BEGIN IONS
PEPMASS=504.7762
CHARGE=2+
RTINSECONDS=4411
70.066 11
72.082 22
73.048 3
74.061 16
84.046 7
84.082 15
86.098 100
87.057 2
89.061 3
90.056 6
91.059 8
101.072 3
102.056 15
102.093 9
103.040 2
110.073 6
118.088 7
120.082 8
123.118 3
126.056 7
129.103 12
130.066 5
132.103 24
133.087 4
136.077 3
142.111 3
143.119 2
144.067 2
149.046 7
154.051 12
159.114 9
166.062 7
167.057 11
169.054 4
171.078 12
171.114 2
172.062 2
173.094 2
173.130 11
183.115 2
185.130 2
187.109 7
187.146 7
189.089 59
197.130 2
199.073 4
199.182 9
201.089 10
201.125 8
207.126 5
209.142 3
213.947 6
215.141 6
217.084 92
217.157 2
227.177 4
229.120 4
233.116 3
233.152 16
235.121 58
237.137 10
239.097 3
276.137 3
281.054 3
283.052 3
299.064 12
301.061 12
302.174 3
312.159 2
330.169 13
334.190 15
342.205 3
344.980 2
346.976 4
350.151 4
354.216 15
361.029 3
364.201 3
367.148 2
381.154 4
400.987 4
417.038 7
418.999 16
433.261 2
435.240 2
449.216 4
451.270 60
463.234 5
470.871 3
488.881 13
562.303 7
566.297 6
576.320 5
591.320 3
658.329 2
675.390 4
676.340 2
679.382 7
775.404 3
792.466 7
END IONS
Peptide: SEILDPHVV (almost certain)
Modified residues: none
Molecular formula: C45H73N11O15
Calculated monoisotopic mass: 1007.5288 Da
Cleavages seen: 7 of 8
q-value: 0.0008
Protein's organism: Homo sapiens
Observed mass: 1007.538 Da
Residues whose order the peaks leave open: S1-E2
Peaks accounted for:
mz,ion
70.066,imm P
72.082,imm V
84.046,imm E-H2O
86.098,imm L/I
102.056,imm E
110.073,imm H
118.088,y(1)
189.089,a(2)
199.073,b(2)-H2O
199.182,internal IL-CO
201.125,internal LD-CO
207.126,internal PH-CO
209.142,internal HV-CO
217.084,b(2)
217.157,y(2)
227.177,internal IL
229.120,internal LD
235.121,internal PH
237.137,internal HV
302.174,a(3)
312.159,b(3)-H2O
330.169,b(3)
334.190,internal PHV
342.205,internal ILD
350.151,internal DPH
354.216,y(3)
433.261,y(4)-H2O
449.216,internal DPHV
451.270,y(4)
463.234,internal LDPH
566.297,y(5)
679.382,y(6)
792.466,y(7)

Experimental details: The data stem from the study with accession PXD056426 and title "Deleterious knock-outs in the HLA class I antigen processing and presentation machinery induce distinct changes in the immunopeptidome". The biological material was derived from Homo sapiens. Recorded for this sample: strain: HAP1; material: cultured cells; extract: HLA class I immunopeptides (W6/32 immunoprecipitation). Prep note: protease digestion skipped. Acquired on Q Exactive HF with HCD.